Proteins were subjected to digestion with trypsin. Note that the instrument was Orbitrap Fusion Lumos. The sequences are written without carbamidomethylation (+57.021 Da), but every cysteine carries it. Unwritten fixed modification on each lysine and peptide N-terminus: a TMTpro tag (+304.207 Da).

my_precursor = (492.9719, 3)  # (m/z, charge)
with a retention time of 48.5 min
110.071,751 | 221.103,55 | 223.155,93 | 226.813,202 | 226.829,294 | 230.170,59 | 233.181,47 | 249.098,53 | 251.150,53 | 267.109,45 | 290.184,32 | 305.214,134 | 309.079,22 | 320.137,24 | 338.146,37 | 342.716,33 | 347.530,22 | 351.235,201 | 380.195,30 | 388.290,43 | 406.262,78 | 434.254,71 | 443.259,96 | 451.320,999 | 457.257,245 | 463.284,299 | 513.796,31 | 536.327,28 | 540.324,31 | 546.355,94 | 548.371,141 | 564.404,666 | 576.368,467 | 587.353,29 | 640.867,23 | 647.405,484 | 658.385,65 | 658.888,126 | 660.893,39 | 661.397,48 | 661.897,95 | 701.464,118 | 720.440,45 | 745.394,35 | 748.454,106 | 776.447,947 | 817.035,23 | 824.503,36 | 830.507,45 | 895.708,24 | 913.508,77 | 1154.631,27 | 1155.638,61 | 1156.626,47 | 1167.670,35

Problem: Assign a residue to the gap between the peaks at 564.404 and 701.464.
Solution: Peak-to-peak difference 137.060; matches histidine (H), residue mass 137.059.

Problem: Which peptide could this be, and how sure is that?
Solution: TGIAEHIK, secure

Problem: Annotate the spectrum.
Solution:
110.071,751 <H immonium> | 221.103,55 <unassigned> | 223.155,93 <internal HI-CO> | 226.813,202 <unassigned> | 226.829,294 <unassigned> | 230.170,59 <unassigned> | 233.181,47 <unassigned> | 249.098,53 <internal EH-H2O> | 251.150,53 <internal HI> | 267.109,45 <internal EH> | 290.184,32 <unassigned> | 305.214,134 <whole tag> | 309.079,22 <unassigned> | 320.137,24 <internal AEH-H2O> | 338.146,37 <internal AEH> | 342.716,33 <unassigned> | 347.530,22 <unassigned> | 351.235,201 <y3²⁺> | 380.195,30 <internal EHI> | 388.290,43 <unassigned> | 406.262,78 <b1> | 434.254,71 <unassigned> | 443.259,96 <unassigned> | 451.320,999 <y1> | 457.257,245 <b6²⁺> | 463.284,299 <b2> | 513.796,31 <b7²⁺> | 536.327,28 <y7²⁺> | 540.324,31 <unassigned> | 546.355,94 <unassigned> | 548.371,141 <a3> | 564.404,666 <y2> | 576.368,467 <b3> | 587.353,29 <unassigned> | 640.867,23 <unassigned> | 647.405,484 <b4> | 658.385,65 <unassigned> | 658.888,126 <unassigned> | 660.893,39 <unassigned> | 661.397,48 <unassigned> | 661.897,95 <unassigned> | 701.464,118 <y3> | 720.440,45 <unassigned> | 745.394,35 <unassigned> | 748.454,106 <a5> | 776.447,947 <b5> | 817.035,23 <unassigned> | 824.503,36 <unassigned> | 830.507,45 <y4> | 895.708,24 <unassigned> | 913.508,77 <b6> | 1154.631,27 <unassigned> | 1155.638,61 <unassigned> | 1156.626,47 <unassigned> | 1167.670,35 <unassigned>